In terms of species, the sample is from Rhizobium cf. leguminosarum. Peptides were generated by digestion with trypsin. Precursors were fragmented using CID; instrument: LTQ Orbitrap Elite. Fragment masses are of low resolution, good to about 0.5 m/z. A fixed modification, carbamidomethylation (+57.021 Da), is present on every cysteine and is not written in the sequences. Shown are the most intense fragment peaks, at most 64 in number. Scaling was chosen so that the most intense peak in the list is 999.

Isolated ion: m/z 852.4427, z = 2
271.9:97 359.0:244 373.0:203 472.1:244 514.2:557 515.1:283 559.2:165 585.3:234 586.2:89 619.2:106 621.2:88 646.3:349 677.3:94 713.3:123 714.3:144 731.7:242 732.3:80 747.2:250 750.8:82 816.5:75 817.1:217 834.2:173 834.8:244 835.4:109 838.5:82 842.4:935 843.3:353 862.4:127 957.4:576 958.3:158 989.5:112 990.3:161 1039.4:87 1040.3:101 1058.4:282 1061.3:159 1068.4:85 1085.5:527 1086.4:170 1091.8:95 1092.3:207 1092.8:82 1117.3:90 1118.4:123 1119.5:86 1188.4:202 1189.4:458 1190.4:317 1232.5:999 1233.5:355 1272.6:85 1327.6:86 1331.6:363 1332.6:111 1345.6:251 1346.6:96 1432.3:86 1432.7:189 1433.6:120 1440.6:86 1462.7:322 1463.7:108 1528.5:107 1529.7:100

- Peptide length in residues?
  The peptide has 15 residues.

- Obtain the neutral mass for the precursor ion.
  A neutral mass of 1702.871 Da follows from (m/z − 1.00728) × 2.

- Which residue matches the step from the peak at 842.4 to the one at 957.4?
  The separation is 115.0, consistent with aspartate (D) at residue mass 115.0.

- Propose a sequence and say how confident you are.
  IQMVFQDPVSSLSPR
Assignment confidence: 99%
Other contenders: none in contention

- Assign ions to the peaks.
  y3 = 359.0 | b3 = 373.0 | y4 or b4 = 472.1 | y5 = 559.2 | b5 = 619.2 | y6 = 646.3 | y13++ = 731.7 | b6 = 747.2 | y8 = 842.4 | b7 = 862.4 | y9 = 957.4 | y9 M+1 = 958.3 | b9 = 1058.4 | y10-NH3 = 1068.4 | y10 = 1085.5 | y10 M+1 = 1086.4 | y11 = 1232.5 | y11 M+1 = 1233.5 | b12-H2O = 1327.6 | y12 = 1331.6 | y12 M+1 = 1332.6 | b12 = 1345.6 | b12 M+1 = 1346.6 | b13 = 1432.7 | b13 M+1 = 1433.6 | y13 = 1462.7 | y13 M+1 = 1463.7

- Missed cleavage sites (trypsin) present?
  No.

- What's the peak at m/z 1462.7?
  Peak at m/z 1462.7, assigned y13: the last 13 residues (MVFQDPVSSLSPR), charge 1+.

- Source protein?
  Dipeptide ABC transporter ATP-binding protein (GUK36_19360, A0A444IHM4, Rhizobium leguminosarum), residues 403 to 417 (other genes whose proteins hold it: 19).

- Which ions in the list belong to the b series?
  b3, b5, b6, b7, b9, b12 and b13.